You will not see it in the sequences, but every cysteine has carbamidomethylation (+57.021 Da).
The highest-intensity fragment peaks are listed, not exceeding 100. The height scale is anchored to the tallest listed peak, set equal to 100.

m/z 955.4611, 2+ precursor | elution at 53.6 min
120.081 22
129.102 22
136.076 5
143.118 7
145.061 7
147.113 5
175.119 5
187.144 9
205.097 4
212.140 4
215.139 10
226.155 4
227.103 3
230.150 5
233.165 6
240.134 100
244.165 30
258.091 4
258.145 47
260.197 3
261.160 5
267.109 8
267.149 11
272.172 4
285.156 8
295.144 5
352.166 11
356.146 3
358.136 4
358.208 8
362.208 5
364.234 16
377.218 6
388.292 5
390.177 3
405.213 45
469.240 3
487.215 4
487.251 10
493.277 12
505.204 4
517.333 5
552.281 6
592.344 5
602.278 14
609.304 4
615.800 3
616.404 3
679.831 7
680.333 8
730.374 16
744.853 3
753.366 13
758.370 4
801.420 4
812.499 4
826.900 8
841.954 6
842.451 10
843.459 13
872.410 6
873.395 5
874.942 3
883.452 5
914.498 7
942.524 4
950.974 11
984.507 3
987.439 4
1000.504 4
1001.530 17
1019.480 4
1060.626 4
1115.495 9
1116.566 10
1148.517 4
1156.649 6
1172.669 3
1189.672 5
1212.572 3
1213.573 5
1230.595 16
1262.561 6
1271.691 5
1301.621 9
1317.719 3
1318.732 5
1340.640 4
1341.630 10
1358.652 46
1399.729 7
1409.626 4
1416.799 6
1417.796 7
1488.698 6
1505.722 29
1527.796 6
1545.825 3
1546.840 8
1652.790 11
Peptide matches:
1) [Carbamyl]-TIFFGANDSALKDENPK (confidence 0.90)
Theoretical neutral mass: 1908.9218 Da
Explained intensity: 66%
Backbone bonds with an ion: 15 of 16
Protein match: Isoamyl acetate-hydrolyzing esterase 1 homolog (IAH1, Q2TAA2)
Species: Homo sapiens
Peak annotations: 120.081 (Imm-F), 129.102 (y1-H2O), 145.061 (b1), 147.113 (y1), 205.097 (int. FG), 226.155 (y2-H2O), 230.150 (a2), 233.165 (int. IF-CO), 240.134 (b2-H2O), 244.165 (y2), 258.145 (b2), 261.160 (int. IF), 267.149 (int. FF-CO), 295.144 (int. FF), 352.166 (int. FFG), 358.136 (int. GAND), 358.208 (y3), 377.218 (a3), 390.177 (int. FGAN), 405.213 (b3), 469.240 (y4-H2O), 487.215 (int. KDEN), 487.251 (y4), 552.281 (b4), 602.278 (y5), 609.304 (b5), 615.800 (y11++), 679.831 (y13++), 680.333 (y13++ isotope), 730.374 (y6), 744.853 (y14-NH3++), 753.366 (y14++), 826.900 (y15++), 843.459 (y7), 914.498 (y8), 984.507 (y9-NH3), 1001.530 (y9), 1213.573 (y11-NH3), 1230.595 (y11), 1340.640 (y13-H2O), 1341.630 (y13-NH3), 1358.652 (y13), 1488.698 (y14-NH3), 1505.722 (y14), 1652.790 (y15)

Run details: Organism of origin: Homo sapiens. The sample: clinical group: histologically normal; time: adult; material: natural killer cells; extract: basic reversed-phase peptide fractionation; method: basic reversed-phase fractionation, LTQ Orbitrap Elite; fraction: 01. The peptide ions were fragmented by HCD.